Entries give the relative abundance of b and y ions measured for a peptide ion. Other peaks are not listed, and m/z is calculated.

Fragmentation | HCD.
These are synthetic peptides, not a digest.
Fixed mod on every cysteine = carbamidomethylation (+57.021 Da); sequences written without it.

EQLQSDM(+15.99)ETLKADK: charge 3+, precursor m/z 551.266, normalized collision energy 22
147.113 11 y1
258.108 84 b2
333.177 10 y3
338.205 6 y6++
371.193 23 b3
402.727 5 y7++
461.272 3 y4
476.244 54 y8++
499.251 6 b4
533.758 145 y9++
577.274 999 y10++
641.303 609 y11++
697.845 593 y12++
753.343 16 b13++
951.482 4 y8
1153.541 10 y10

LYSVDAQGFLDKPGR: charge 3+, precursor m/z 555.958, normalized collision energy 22
229.148 3 y4++
277.155 163 b2
329.193 9 y3
343.203 1 y6++
364.187 26 b3
445.248 21 y8++
457.288 9 y4
463.255 3 b4
509.277 9 y9++
544.796 34 y10++
572.315 2 y5
578.282 3 b5
602.309 125 y11++
649.319 1 b6
651.844 84 y12++
685.399 8 y6
695.360 999 y13++
776.891 117 y14++
777.378 89 b7
832.468 1 y7
889.489 4 y8
1017.548 1 y9
1209.579 1 b11

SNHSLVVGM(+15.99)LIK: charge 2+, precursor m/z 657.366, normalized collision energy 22
147.113 119 y1
202.082 47 b2
260.197 66 y2
339.141 289 b3
373.281 16 y3
426.173 272 b4
471.229 40 b9++
527.771 71 b10++
539.257 161 b5
556.828 999 y10++
577.338 182 y5
584.313 21 b11++
613.850 43 y11++
638.326 202 b6
676.406 239 y6
737.394 169 b7
775.475 316 y7
888.559 231 y8
941.451 53 b9
975.591 403 y9
1054.535 81 b10
1112.650 46 y10
1167.619 103 b11

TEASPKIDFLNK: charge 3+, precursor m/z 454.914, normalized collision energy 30
131.081 109 y2++
147.113 247 y1
231.098 715 b2
261.156 429 y2
261.158 429 y4++
302.135 70 b3
374.240 114 y3
439.261 111 y7++
487.787 999 y8++
521.308 306 y4
531.303 368 y9++
566.822 427 y10++
631.343 208 y11++
636.335 348 y5
749.419 467 y6
842.425 20 b8
877.514 141 y7
974.567 223 y8

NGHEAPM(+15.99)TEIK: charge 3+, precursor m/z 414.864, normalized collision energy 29
147.113 458 y1
172.072 69 b2
260.197 656 y2
303.635 97 b6++
309.131 206 b3
367.691 168 y6++
377.153 52 b7++
389.239 62 y3
438.173 467 b4
490.287 140 y4
509.210 999 b5
637.323 55 y5

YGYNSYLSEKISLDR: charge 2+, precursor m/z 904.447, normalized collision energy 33
175.119 404 y1
221.092 166 b2
290.146 60 y2
384.155 108 b3
403.230 59 y3
490.262 458 y4
498.198 83 b4
530.803 32 y9++
585.230 63 b5
603.346 271 y5
612.335 75 y10++
655.851 112 y11++
712.873 193 y12++
731.441 324 y6
748.294 29 b6
794.404 136 y13++
822.915 166 y14++
860.484 232 y7
947.516 999 y8
1060.600 818 y9
1223.663 430 y10
1310.695 438 y11
1318.631 39 b11
1424.738 265 y12
1587.801 24 y13
1633.774 33 b14
1644.823 19 y14

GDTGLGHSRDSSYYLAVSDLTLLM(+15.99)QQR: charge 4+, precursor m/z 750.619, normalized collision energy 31
175.119 146 y1
303.178 106 y2
346.181 72 y5++
402.723 77 y6++
431.236 214 y3
453.247 73 y7++
509.789 16 y8++
560.925 19 b16+++
578.271 465 y4
667.292 130 b13++
691.356 630 y5
732.678 106 b21+++
748.824 387 b14++
804.440 334 y6
805.366 507 b15++
840.884 999 b16++
881.422 67 b9
890.418 306 b17++
905.487 371 y7
909.457 25 y24+++
933.935 84 b18++
991.448 396 b19++
1018.571 60 y8
1047.990 75 b20++
1098.514 87 b21++
1220.630 53 y10

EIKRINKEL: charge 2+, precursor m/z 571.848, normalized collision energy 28
132.102 48 y1
243.134 261 b2
261.145 60 y2
389.239 80 y3
441.780 300 b7++
450.785 116 y7++
503.282 49 y4
506.301 999 b8++
507.327 179 y8++
527.330 40 b4
640.414 69 b5
754.457 106 b6
772.468 76 y6
882.552 242 b7
900.562 157 y7

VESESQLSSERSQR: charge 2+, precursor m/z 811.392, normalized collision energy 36
175.119 453 y1
229.118 460 b2
303.178 70 y2
316.150 202 b3
390.210 246 y3
425.212 91 y7++
445.193 84 b4
481.754 82 y8++
532.225 34 b5
545.784 72 y9++
546.311 176 y4
589.300 603 y10++
653.821 23 y11++
660.284 43 b6
697.337 999 y12++
761.858 165 y13++
762.385 98 y6
773.368 26 b7
849.417 124 y7
962.501 43 y8
1090.560 27 y9
1232.575 38 b11
1319.607 32 b12
1447.666 34 b13

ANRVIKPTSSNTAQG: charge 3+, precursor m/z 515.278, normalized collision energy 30
186.087 667 b2
204.098 537 y2
342.188 87 b3
441.257 153 b4
527.804 155 b10++
554.341 999 b5
584.825 439 b11++
635.349 687 b12++
670.868 809 b13++
679.873 213 y13++
682.436 187 b6